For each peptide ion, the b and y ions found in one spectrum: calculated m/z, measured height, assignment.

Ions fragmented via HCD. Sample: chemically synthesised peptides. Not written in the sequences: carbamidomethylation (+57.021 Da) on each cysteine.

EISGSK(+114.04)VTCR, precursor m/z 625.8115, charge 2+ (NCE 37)
175.119:14 = y1; 243.134:7 = b2; 335.150:12 = y2; 389.205:3 = y5++; 432.721:8 = y6++; 436.197:46 = y3; 474.219:4 = b5; 504.748:9 = y8++; 535.266:51 = y4; 777.404:23 = y5;
864.436:16 = y6; 921.457:40 = y7; 1008.489:100 = y8

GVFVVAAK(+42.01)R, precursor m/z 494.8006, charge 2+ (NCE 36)
157.097:8 = b2; 175.119:19 = y1; 304.166:35 = b3; 345.224:5 = y2; 403.234:6 = b4; 416.262:20 = y3; 487.299:62 = y4; 586.367:100 = y5; 685.436:35 = y6; 832.504:18 = y7

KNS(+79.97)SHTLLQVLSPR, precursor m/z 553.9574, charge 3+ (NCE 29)
175.119:8 = y1; 272.172:12 = y2; 317.621:4 = b5++; 359.204:42 = y3; 368.145:23 = b6++; 406.753:6 = y7++; 424.687:31 = b7++; 472.288:95 = y4; 481.229:25 = b8++; 545.258:55 = b9++;
571.356:100 = y5; 582.348:5 = y10++; 594.792:15 = b10++; 634.234:7 = b5; 699.415:96 = y6; 735.282:10 = b6; 766.385:5 = y13++; 812.499:52 = y7; 848.366:14 = b7; 925.583:11 = y8;
961.450:18 = b8; 1026.631:4 = y9; 1089.509:5 = b9

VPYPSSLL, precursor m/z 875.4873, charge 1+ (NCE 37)
132.102:5 = y1; 197.128:100 = b2; 245.186:20 = y2; 332.218:8 = y3; 360.192:26 = b3; 419.250:6 = y4; 457.245:13 = b4; 516.303:97 = y5; 544.277:2 = b5; 631.309:3 = b6;
679.366:14 = y6; 776.419:8 = y7

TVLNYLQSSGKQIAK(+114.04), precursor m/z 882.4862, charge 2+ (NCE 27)
201.123:56 = b2; 261.156:96 = y1; 314.207:17 = b3; 332.193:100 = y2; 428.250:24 = b4; 445.277:20 = y3; 587.333:7 = y10++; 591.314:39 = b5; 660.351:6 = b12++; 668.865:9 = y11++;
704.398:16 = b6; 716.893:4 = b13++; 725.886:19 = y12++; 758.452:30 = y6; 782.428:44 = y13++; 832.456:15 = b7; 845.484:44 = y7; 919.488:5 = b8; 932.516:86 = y8; 1006.520:5 = b9;
1060.575:61 = y9; 1173.659:78 = y10; 1191.637:8 = b11; 1319.695:20 = b12; 1336.722:36 = y11; 1432.779:41 = b13; 1450.765:22 = y12; 1503.817:27 = b14; 1563.849:7 = y13